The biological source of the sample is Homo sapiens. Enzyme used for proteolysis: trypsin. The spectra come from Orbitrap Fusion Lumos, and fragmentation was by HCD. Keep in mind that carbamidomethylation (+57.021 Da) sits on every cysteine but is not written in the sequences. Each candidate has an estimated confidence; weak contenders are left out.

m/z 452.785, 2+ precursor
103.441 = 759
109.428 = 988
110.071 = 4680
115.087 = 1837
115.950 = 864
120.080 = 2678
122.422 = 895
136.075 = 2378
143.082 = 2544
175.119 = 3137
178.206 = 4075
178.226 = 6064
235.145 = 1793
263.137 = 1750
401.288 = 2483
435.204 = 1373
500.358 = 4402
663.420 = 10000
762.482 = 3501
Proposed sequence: AAVYVLIR
Certainty: 99%
Lower-ranked matches: none close
Mods: none; Monoisotopic mass: 903.5542 Da; Explained intensity: 60%; Backbone bonds with an ion: 5 of 7; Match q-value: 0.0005; Species: Homo sapiens; Measured neutral mass: 903.555 Da
Fragment assignments: y1 = 175.119; y3 = 401.288; y4 = 500.358; y5 = 663.420; y6 = 762.482; b2 = 143.082; a2 = 115.087; int. VY-CO = 235.145; int. VY = 263.137; immonium Y = 136.075